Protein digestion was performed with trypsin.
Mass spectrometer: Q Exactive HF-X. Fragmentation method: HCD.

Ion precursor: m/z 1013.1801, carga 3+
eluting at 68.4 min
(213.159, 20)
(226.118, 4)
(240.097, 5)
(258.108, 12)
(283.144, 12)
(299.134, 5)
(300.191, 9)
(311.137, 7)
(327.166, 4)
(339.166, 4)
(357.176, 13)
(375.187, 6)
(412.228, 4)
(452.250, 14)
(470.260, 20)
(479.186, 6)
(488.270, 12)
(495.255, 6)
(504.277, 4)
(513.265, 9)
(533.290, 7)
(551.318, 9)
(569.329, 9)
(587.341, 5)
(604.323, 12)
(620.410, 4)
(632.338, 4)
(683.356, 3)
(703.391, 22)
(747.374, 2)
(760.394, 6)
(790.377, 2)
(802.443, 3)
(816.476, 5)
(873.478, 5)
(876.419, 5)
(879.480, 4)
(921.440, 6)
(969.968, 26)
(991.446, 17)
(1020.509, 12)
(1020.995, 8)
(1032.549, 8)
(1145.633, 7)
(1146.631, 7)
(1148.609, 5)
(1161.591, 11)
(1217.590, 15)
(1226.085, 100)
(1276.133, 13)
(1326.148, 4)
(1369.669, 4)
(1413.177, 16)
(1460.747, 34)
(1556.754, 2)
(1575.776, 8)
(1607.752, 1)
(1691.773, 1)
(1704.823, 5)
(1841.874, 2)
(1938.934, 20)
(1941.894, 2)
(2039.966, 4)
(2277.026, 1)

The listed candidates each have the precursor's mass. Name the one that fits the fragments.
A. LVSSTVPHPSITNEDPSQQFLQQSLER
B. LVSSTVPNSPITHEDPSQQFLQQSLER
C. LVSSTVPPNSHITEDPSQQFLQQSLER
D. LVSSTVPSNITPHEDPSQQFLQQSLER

LVSSTVPSNITPHEDPSQQFLQQSLER, labeled D. The matched b and y ions number 16 for A, 18 for B, 16 for C and 21 for D.

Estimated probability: 99%
What each peak is: 1226.085 y21++, 1460.747 y12, 969.968 y16++, 1938.934 y16, 213.159 b2, 470.260 b5-H2O, 1413.177 y25++, 1217.590 y21-NH3++, 488.270 b5, 513.265 internal PSNIT, 569.329 b6-H2O, 300.191 b3, 1575.776 y13, 760.394 y6, 921.440 y15++, 479.186 internal PHED, 375.187 internal VSST, 299.134 internal PSN, 1148.609 y9, 873.478 y7, 1704.823 y14, 587.341 b6, 632.338 y5, 1369.669 y24++, 504.277 y4, 1326.148 y23++, 2039.966 y17, 1841.874 y15
Probable second peptide in the scan: FYTNPIAKPIPQTPESVGNKNNSSSNVEDTIVALNMR, charge 4, m/z 1012.26; its peaks: 311.137 b2, 533.290 y4, 604.323 y5, 703.391 y6, 816.476 y7, 1032.549 b9, 1145.633 b10, 1161.591 y10